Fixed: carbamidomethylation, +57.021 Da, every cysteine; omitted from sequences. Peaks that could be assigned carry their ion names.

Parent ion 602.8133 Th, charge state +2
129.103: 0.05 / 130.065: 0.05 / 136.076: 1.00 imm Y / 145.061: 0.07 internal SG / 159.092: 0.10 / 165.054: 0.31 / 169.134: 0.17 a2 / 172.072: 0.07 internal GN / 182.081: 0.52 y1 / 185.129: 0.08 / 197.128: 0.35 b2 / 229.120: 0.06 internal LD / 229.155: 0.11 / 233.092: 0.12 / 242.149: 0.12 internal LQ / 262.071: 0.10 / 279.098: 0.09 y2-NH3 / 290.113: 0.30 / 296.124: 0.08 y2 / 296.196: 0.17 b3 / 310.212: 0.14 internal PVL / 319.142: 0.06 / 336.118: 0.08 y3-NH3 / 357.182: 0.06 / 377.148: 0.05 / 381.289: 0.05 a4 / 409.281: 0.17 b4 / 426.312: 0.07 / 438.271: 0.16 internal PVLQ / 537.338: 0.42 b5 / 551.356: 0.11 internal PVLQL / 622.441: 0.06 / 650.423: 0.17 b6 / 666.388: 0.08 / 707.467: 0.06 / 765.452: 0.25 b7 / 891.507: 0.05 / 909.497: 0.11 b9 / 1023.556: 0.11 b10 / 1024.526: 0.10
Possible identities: {"VPVLQLDSGNY": "98%"}
PTMs: none; Chemical formula: C54H85N13O18; Theoretical neutral mass: 1203.6136 Da; Precursor mass error: -1.2 ppm; Observed mass: 1203.612 Da

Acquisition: The sample was obtained from Homo sapiens. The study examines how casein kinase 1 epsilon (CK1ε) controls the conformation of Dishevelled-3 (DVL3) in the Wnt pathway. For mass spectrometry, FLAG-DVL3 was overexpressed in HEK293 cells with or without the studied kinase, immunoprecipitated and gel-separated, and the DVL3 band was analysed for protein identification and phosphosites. Sample conditions: strain: HEK293; material: immunoprecipitated FLAG-DVL3 gel band from cells; genotype: FLAG-DVL3 overexpression; extract: in-gel trypsin/chymotrypsin digest, unenriched; method: nanoLC-MS/MS DDA HCD, 65 min gradient. Enzyme used for proteolysis: trypsin. Fragmented using HCD.